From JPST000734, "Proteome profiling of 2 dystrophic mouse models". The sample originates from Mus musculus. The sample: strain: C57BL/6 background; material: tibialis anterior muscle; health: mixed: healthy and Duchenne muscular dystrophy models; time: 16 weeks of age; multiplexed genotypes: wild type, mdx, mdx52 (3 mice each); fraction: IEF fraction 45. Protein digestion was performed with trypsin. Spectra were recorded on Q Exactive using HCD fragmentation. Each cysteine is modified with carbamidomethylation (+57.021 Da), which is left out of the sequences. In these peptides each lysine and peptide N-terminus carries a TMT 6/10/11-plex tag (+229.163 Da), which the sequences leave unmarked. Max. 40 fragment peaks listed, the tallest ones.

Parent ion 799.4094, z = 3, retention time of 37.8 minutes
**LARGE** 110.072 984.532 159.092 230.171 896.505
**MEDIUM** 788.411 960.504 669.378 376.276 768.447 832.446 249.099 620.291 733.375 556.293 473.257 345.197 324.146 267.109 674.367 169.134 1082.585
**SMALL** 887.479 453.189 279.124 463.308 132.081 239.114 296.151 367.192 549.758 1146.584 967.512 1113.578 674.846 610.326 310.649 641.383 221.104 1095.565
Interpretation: DQM(ox)LVQWHEPVND(-h2o)GGSK
Confidence in the match: high
Mods: oxidation on M3 and dehydration on D13; Elemental formula: C99[13C]8H164N26[15N]2O32S; Calculated monoisotopic mass: 2395.1996 Da; Error: +2.8 ppm; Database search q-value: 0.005; Protein match: Titin (Ttn, A2ASS6); Location: 26308-26324
Identified fragments:
| m/z | ion |
|---|---|
| 110.072 | immonium H |
| 159.092 | immonium W |
| 230.171 | whole tag |
| 239.114 | internal-HE-CO |
| 249.099 | internal-HE-H2O |
| 267.109 | internal-HE |
| 296.151 | internal-WH-CO |
| 324.146 | internal-WH |
| 345.197 | b1 |
| 376.276 | y1 |
| 453.189 | internal-WHE |
| 463.308 | y2 |
| 473.257 | b2 |
| 556.293 | b3-CH4SO |
| 620.291 | b3 |
| 669.378 | b4-CH4SO |
| 674.367 | y5 |
| 733.375 | b4 |
| 768.447 | b5-CH4SO |
| 788.411 | y6 |
| 832.446 | b5 |
| 887.479 | y7 |
| 896.505 | b6-CH4SO |
| 960.504 | b6 |
| 967.512 | y8-NH3 |
| 984.532 | y8 |
| 1082.585 | b7-CH4SO |
| 1095.565 | y9-H2O |
| 1113.578 | y9 |
| 1146.584 | b7 |